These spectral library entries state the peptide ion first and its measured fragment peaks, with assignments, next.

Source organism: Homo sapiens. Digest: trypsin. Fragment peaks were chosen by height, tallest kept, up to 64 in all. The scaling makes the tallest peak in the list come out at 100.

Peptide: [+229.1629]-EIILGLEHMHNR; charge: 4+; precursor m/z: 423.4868
102.055	3	imm(E)
106.618	3	?
108.427	3	?
109.339	3	?
109.963	3	?
110.071	59	imm(H)
115.870	3	?
116.345	3	?
131.714	3	?
143.118	34	int(LG-CO)
145.298	3	?
156.077	3	?
169.200	3	?
171.112	7	int(LG)
175.119	15	y1
193.108	4	?
221.103	7	?
223.244	3	?
230.171	7	intact tag
249.098	11	int(EH-H2O)
249.574	3	?
252.110	3	int(HN)
267.109	6	int(EH)
269.107	16	int(HM)
272.135	5	y2-NH3
289.161	4	y2
324.523	4	?
331.218	22	a1
347.663	4	y5^2
358.212	4	?
359.213	93	b1
369.514	3	?
403.177	4	y6-H2O^2
409.198	4	y3-NH3
426.220	32	y3
444.300	34	a2
472.296	100	b2
497.233	4	y8^2
540.240	3	y4-NH3
557.261	49	y4
585.381	41	b3
694.319	25	y5
823.359	12	y6
1563.252	5	?
1677.695	3	?
Reliability: firm, 99%

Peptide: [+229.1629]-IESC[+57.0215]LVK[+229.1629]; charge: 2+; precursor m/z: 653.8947
112.401	4	?
158.137	4	?
175.157	4	?
188.158	6	?
225.347	4	?
230.170	100	intact tag
301.209	5	?
315.259	29	a1
343.255	20	b1
376.275	39	y1
377.109	4	int(ESC[+57.0215])
378.831	3	?
472.296	20	b2
475.345	18	y2
501.322	4	?
502.995	4	?
518.521	4	?
588.430	7	y3
689.970	4	?
691.369	6	?
719.359	24	b4
743.513	4	?
748.460	5	y4
804.455	5	?
832.439	21	b5
835.486	7	y5
931.508	7	b6
964.529	19	y6
1077.607	7	?
1148.641	24	?
1151.664	15	?
Reliability: firm, 99%

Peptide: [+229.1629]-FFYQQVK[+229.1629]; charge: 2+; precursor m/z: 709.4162
106.290	7	?
225.229	8	?
230.170	100	intact tag
336.436	7	?
349.245	13	a1
376.276	45	y1
377.240	35	b1
475.347	9	y2
496.316	8	a2
524.307	11	b2
587.872	9	?
603.398	10	y3
815.435	12	b4
943.488	11	b5
1041.592	10	y6
1260.693	12	?
Reliability: firm, 99%

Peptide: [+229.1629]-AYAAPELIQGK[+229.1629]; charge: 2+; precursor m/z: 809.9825
184.222	4	?
186.153	5	?
227.103	10	int(PE)
230.171	100	intact tag
266.737	4	?
273.212	25	a1
273.766	5	?
301.208	61	b1
340.187	19	int(PEL)
376.275	7	y1
433.298	51	y2
436.276	18	a2
453.271	4	int(PELI)
464.271	61	b2
507.310	16	y7^2
535.308	96	b3
544.333	10	y3-NH3
547.352	5	?
561.216	5	?
561.357	46	y3
578.346	7	y9^2
606.347	74	b4
643.962	5	?
674.445	19	y4
787.522	8	y5
832.441	22	b6
945.527	23	b7
1013.615	59	y7
1058.603	7	b8
1084.653	17	y8
1155.696	8	y9
1169.319	5	?
1431.096	6	?
Reliability: firm, 99%